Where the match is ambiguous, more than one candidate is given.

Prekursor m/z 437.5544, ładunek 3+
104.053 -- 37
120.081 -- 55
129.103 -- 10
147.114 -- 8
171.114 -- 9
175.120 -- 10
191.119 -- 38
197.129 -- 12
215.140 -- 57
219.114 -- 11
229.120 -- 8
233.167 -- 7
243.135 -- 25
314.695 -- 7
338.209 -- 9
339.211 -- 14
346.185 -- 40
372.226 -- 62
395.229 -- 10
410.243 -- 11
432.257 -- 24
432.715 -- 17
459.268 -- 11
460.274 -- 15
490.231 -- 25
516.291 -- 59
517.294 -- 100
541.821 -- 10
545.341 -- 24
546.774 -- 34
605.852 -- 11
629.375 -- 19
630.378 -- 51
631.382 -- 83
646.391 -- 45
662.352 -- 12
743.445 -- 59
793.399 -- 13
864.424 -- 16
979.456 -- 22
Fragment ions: 147.114 -> y1+, 662.352 -> y5+, 793.399 -> y6+, 864.424 -> y7+, 432.715 -> y7++, 979.456 -> y8+, 490.231 -> y8++, 546.774 -> y9++, 219.114 -> b2+, 129.103 -> y1-H2O+, 191.119 -> a2+, 104.053 -> immonium M, 120.081 -> immonium F
Proposed peptide: AFLDAMTREEK
Est. probability: 98%
Close rivals: none in contention
Calculated mass: 1309.6336 Da
Error: +5.9 ppm
Intensity explained: 27%
Bond coverage: 6 of 10
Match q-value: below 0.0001
Protein match: Rhodanese-like domain protein (DVU_1973, Q72AL9)
Residues: 252-262
Protein's organism: Nitratidesulfovibrio vulgaris
Order taken from the database: A1-F2, T7-E10
Likely co-fragmented peptide: ELLGLGNR (2+, m/z 436.26): 175.120 -> y1+, 243.135 -> b2+, 346.185 -> y3+, 459.268 -> y4+, 516.291 -> y5+, 629.375 -> y6+

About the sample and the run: The study's record names Nitratidesulfovibrio vulgaris str. Hildenborough and Methanococcus maripaludis S2. The sample: material: whole cells; medium: CCMA medium, anaerobic, 37 °C; time: stationary phase. The proteins were cleaved with trypsin. MS instrument: Orbitrap Exploris 480 | fragmentation: HCD.